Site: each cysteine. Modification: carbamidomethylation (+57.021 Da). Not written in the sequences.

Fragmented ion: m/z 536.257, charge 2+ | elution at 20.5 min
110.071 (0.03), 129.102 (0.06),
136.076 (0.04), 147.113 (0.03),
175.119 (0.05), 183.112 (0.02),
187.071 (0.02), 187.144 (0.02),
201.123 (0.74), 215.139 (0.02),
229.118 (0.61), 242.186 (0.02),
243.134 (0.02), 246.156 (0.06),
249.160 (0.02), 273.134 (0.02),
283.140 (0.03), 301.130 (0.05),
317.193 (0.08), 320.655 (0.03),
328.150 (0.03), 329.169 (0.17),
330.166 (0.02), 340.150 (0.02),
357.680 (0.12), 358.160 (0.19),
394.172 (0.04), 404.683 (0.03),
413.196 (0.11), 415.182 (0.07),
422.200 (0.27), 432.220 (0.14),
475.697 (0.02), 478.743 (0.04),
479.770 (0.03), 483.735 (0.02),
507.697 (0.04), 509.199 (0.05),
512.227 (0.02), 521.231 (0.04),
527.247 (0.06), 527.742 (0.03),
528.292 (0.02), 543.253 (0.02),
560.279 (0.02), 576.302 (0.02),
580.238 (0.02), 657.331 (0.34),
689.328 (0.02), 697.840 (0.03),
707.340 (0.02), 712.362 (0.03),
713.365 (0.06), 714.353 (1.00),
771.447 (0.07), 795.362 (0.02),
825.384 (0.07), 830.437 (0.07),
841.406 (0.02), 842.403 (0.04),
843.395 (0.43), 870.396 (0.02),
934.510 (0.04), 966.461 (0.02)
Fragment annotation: y1 +R (175.119), y2 +A (246.156), y3 +A (317.193), y4 +D (432.220), y5 +Q (560.279), y6 +P (657.331), y6^2+ (329.169), y7 +G (714.353), y7^2+ (357.680), y8 +E (843.395), y8^2+ (422.200), y9^2+ +L (478.743), b2 +DL (229.118), b3 +E (358.160), b4 +G (415.182), y5-17 (543.253), y6-17^2+ (320.655), y8-18 (825.384), y8-18^2+ (413.196), b3-18 (340.150), a2 (201.123), a3 (330.166), precursor-18^2+ (527.247), precursor-17^2+ (527.742), int EG (187.071), int LE-28 (215.139), int LE (243.134), int GPQ (283.140)
Potential peptides: {"DLEGPQDAAR": 0.99}
Modifications: none
Explained intensity: 81%
Backbone bonds with an ion: 9 of 9
Neutral mass: 1070.499 Da
Order taken from the database: none

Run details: Sample details: run type: standard. Fragmented by HCD. Material: synthetic peptides.